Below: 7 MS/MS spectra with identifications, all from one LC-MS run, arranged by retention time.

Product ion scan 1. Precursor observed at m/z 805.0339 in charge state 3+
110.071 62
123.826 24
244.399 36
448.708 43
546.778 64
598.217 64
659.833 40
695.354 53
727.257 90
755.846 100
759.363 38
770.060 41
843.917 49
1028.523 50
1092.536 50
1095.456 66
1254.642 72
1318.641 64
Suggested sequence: SEEHDEPTVAPEPVHTAM(+15.99)HQR
Probability correct: 90%
Mass error: +1.4 ppm; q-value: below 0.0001; Source protein: Inner membrane complex protein 20 (TGME49_271930, S8EYN9); Residues the ladder does not order: S1-D5, P7-V9, P11-E12, P13-V14, T16-R21
Fragment ions: 759.36 (y(6)), 448.71 (y(7)^2+), 1092.54 (y(9)), 546.78 (y(9)^2+), 1318.64 (y(11)), 659.83 (y(11)^2+), 695.35 (y(12)^2+), 843.92 (y(15)^2+), 598.22 (b(5)), 727.26 (b(6)), 1095.46 (b(10)), 1254.64 (y(11)-CH4SO), 110.07 (imm H)

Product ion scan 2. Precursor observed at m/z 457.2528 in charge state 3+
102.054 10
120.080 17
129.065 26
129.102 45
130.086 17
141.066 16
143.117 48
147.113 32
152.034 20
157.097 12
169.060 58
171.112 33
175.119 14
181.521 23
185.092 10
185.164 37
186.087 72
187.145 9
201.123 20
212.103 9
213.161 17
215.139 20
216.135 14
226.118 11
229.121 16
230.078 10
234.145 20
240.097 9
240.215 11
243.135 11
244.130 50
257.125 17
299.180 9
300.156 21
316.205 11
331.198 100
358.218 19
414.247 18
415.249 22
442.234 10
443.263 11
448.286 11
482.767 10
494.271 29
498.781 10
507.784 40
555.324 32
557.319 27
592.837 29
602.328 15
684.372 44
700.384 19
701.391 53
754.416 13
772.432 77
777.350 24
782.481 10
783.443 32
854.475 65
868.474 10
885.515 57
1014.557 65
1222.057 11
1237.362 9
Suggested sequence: GQAVELAVRDPSK
Probability correct: 99%
Mass error: +0.3 ppm; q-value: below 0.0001; Source protein: asparagine--tRNA ligase (TGME49_270510, S8EYC0); Residues the ladder does not order: G1-Q2, R9-D10
Fragment ions: 147.11 (y(1)), 234.15 (y(2)), 331.20 (y(3)), 602.33 (y(5)), 701.39 (y(6)), 772.43 (y(7)), 885.52 (y(8)), 443.26 (y(8)^2+), 1014.56 (y(9)), 507.78 (y(9)^2+), 557.32 (y(10)^2+), 592.84 (y(11)^2+), 186.09 (b(2)), 257.13 (b(3)), 129.10 (y(1)-H2O), 130.09 (y(1)-NH3), 216.14 (y(2)-H2O), 157.10 (y(3)-H2O^2+), 684.37 (y(6)-NH3), 754.42 (y(7)-H2O), 498.78 (y(9)-H2O^2+), 169.06 (b(2)-NH3), 240.10 (b(3)-NH3), 143.12 (internal AV-CO), 171.11 (internal AV), 185.09 (internal PS), 201.12 (internal VE-CO), 215.14 (internal EL-CO), 229.12 (internal VE), 243.14 (internal EL), 300.16 (internal AVE), 102.05 (imm E)

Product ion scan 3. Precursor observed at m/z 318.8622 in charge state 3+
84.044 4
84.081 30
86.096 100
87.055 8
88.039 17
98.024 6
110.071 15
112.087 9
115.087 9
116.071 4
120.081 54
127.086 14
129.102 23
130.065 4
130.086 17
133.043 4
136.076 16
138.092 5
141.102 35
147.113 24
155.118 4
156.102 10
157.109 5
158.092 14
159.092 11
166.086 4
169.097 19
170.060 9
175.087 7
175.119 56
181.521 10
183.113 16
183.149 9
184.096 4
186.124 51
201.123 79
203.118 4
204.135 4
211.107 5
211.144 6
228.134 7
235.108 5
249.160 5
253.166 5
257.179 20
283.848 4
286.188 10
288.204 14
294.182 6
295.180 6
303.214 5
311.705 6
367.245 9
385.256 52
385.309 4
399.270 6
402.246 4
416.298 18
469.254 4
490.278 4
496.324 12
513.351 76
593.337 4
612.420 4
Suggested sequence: DLNVPLRK
Probability correct: 99%
Mass error: -1.1 ppm; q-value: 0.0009; Source protein: Transmembrane protein (TGME49_305270, S8GG18); Residues the ladder does not order: D1-N3
Fragment ions: 147.11 (y(1)), 303.21 (y(2)), 416.30 (y(3)), 513.35 (y(4)), 257.18 (y(4)^2+), 612.42 (y(5)), 129.10 (y(1)-H2O), 130.09 (y(1)-NH3), 286.19 (y(2)-NH3), 399.27 (y(3)-NH3), 496.32 (y(4)-NH3), 211.11 (b(2)-H2O), 88.04 (a(1)), 201.12 (a(2)), 367.25 (internal PLR), 84.08 (imm K-NH3), 86.10 (imm L/I), 87.06 (imm N), 112.09 (imm R-NH3)

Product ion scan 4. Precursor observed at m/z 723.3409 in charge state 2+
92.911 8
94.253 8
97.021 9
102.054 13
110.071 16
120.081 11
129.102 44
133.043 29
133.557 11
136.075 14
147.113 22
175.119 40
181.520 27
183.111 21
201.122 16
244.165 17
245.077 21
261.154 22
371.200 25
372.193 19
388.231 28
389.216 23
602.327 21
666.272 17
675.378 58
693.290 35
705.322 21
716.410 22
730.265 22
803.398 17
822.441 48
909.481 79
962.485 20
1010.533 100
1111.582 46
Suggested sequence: SSC(+57.02)TTSFSSLGGVR
Probability correct: 99%
Mass error: +3.9 ppm; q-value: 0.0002; Source protein: Phosphatidylinositol 3-and 4-kinase (TGME49_276170, S8F7T2); Residues the ladder does not order: S1-C3, S8-L10, G11-V13
Fragment ions: 175.12 (y(1)), 388.23 (y(4)), 675.38 (y(7)), 822.44 (y(8)), 909.48 (y(9)), 1010.53 (y(10)), 1111.58 (y(11)), 371.20 (y(4)-NH3), 183.11 (internal SL-H2O), 201.12 (internal SL), 120.08 (imm F), 133.04 (imm C(cam))

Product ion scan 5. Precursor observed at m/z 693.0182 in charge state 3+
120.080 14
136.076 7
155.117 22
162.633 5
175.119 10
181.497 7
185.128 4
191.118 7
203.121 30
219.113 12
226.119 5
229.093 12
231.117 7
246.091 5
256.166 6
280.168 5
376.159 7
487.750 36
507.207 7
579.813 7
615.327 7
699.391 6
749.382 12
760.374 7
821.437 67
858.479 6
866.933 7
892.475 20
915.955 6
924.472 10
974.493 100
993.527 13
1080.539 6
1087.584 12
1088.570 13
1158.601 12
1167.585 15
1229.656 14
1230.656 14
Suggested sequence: VMNNFELAALPQTSEKER
Probability correct: 90%
Mass error: +0.9 ppm; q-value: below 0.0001; Source protein: NADH:ubiquinone reductase (non-electrogenic) (TGME49_288830, S8EWS1); Residues the ladder does not order: V1-M2, N4-L7, P11-Q12, T13-E17
Fragment ions: 175.12 (y(1)), 749.38 (y(6)), 974.49 (y(8)), 487.75 (y(8)^2+), 1087.58 (y(9)), 1158.60 (y(10)), 579.81 (y(10)^2+), 1229.66 (y(11)), 615.33 (y(11)^2+), 866.93 (y(15)^2+), 231.12 (b(2)), 203.12 (a(2)), 185.13 (internal LA), 226.12 (internal PQ), 229.09 (internal NN), 246.09 (internal MN), 256.17 (internal LAA), 507.21 (internal MNNF), 120.08 (imm F), 1230.66 (y(11) isotope)

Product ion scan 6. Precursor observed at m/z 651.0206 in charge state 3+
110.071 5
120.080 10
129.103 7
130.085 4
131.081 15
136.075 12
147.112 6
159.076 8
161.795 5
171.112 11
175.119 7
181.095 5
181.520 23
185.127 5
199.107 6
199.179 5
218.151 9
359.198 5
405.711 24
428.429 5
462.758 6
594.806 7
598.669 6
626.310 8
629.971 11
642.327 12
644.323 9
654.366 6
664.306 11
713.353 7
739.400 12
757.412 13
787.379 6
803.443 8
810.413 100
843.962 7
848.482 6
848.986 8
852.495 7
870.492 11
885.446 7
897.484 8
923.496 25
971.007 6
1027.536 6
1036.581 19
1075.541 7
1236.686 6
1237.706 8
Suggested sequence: SAPTSSLASLLLPAHASEAK
Probability correct: 99%
Mass error: -1.1 ppm; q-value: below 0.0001; Source protein: ABC transporter transmembrane region domain-containing protein (TGME49_209190, A0A125YYJ9); Residues the ladder does not order: S1-A2, T4-L7, S9-L10, H15-E18
Fragment ions: 147.11 (y(1)), 218.15 (y(2)), 642.33 (y(6)), 713.35 (y(7)), 810.41 (y(8)), 405.71 (y(8)^2+), 923.50 (y(9)), 1036.58 (y(10)), 1236.69 (y(12)), 654.37 (y(13)^2+), 848.48 (y(17)^2+), 159.08 (b(2)), 644.32 (b(7)), 129.10 (y(1)-H2O), 130.09 (y(1)-NH3), 626.31 (b(7)-H2O), 897.48 (b(10)-H2O), 131.08 (a(2)), 171.11 (internal PT-CO), 181.10 (internal PT-H2O), 185.13 (internal LA), 199.11 (internal PT), 110.07 (imm H), 848.99 (y(17)^2+ isotope)

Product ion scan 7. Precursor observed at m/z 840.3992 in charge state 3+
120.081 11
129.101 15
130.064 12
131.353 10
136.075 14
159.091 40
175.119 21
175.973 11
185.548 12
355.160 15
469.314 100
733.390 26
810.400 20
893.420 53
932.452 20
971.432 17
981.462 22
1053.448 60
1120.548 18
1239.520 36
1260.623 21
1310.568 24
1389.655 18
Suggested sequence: LENPQEVATGVAAWC(+57.02)C(+57.02)SETLQR
Probability correct: 90%
Mass error: +7.0 ppm; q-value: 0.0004; Source protein: GNL3L/Grn1 GTPase (TGME49_203490, S8GNG8); Residues the ladder does not order: L1-V7, A8-A12, S17-Q21
Fragment ions: 175.12 (y(1)), 733.39 (y(6)), 893.42 (y(7)), 1053.45 (y(8)), 1239.52 (y(9)), 1310.57 (y(10)), 810.40 (b(7)), 355.16 (internal PQE), 159.09 (imm W)

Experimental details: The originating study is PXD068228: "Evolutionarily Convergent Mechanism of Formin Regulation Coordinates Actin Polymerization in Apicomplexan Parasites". Source organism: Toxoplasma gondii ME49. Recorded for this sample: strain: ME49; extract: in-gel tryptic digest. Protease for the digest: trypsin. These spectra were measured on Orbitrap Eclipse.